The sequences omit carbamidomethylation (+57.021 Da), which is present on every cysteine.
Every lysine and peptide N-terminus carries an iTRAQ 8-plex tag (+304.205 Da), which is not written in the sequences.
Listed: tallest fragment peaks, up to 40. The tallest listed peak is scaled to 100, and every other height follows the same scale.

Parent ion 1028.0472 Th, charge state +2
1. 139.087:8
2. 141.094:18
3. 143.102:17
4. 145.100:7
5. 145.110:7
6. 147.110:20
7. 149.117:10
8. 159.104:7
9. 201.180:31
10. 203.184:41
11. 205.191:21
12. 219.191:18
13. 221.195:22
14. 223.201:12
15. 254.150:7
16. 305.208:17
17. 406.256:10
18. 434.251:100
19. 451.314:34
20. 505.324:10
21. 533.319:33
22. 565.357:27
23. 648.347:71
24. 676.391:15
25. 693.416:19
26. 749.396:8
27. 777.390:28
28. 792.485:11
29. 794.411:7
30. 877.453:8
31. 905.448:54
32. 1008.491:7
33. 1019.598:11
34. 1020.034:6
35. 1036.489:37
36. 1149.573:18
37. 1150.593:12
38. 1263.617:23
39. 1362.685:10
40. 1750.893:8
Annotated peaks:
- y1, 451.314
- y2, 565.357
- y3, 693.416
- y4, 792.485
- y6, 1019.598
- b1, 434.251
- b2, 533.319
- b3, 648.347
- b4, 777.390
- b5, 905.448
- b6, 1036.489
- b7, 1149.573
- b8, 1263.617
- b9, 1362.685
- y3-NH3, 676.391
- a1, 406.256
- a2, 505.324
- a4, 749.396
- a5, 877.453
- a6, 1008.491
Top hit: EVDEQMLNVQNK
Confidence: 0.99
Chemical formula: C73[13C]14H147N23[15N]2O29S | Theoretical neutral mass: 2054.0928 Da | Intensity explained: 64% | Stretches of unproven order: none

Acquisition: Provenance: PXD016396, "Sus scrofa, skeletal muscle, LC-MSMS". The sample derives from Sus scrofa domesticus. The sample: run type: fraction series; strain: Duroc x Landrace x Large White crossbred; material: longissimus dorsi skeletal muscle; multiplexed diets: control (1.31% lysine), lysine deficiency (0.83% lysine), lysine rescue, pooled reference; fraction: 8. The protease used was trypsin. Fragmentation: HCD; instrument: Orbitrap Fusion.